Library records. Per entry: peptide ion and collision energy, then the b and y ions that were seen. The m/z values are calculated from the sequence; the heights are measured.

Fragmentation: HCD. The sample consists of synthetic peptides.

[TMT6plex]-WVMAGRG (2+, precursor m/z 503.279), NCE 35
246.1234	7.0 y5(2+)
289.1619	15.0 y3
360.1990	16.0 y4
416.2495	83.0 b1
465.7627	33.0 b6(2+)
491.2395	29.0 y5
515.3179	75.0 b2
590.3079	75.0 y6
646.3584	100.0 b3
717.3955	43.0 b4
774.4170	25.0 b5

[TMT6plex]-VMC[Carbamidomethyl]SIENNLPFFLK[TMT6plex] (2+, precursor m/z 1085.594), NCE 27
329.2386	25.0 b1
376.2757	52.0 y1
460.2791	15.0 b2
489.3598	21.0 y2
620.3098	12.0 b3
636.4282	18.0 y3
707.3418	9.0 b4
783.4966	3.0 y4
820.4258	21.0 b5
880.5494	100.0 y5
921.4782	5.0 y13(2+)
949.4684	19.0 b6
993.6335	15.0 y6
1063.5114	9.0 b7
1107.6764	9.0 y7
1177.5543	15.0 b8
1221.7194	12.0 y8
1290.6383	52.0 b9
1350.7620	12.0 y9
1534.7595	3.0 b11
1550.8781	3.0 y11
1681.8280	4.0 b12
1710.9087	4.0 y12
1794.9120	5.0 b13
1841.9491	4.0 y13

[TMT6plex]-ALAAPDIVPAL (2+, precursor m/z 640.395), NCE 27
203.1390	4.0 y2
300.1918	100.0 y3
399.2602	3.0 y4
414.2914	1.0 b2
485.3285	2.0 b3
556.3656	15.0 b4
768.4453	15.0 b6
881.5294	25.0 b7
979.5823	3.0 y10
980.5978	93.0 b8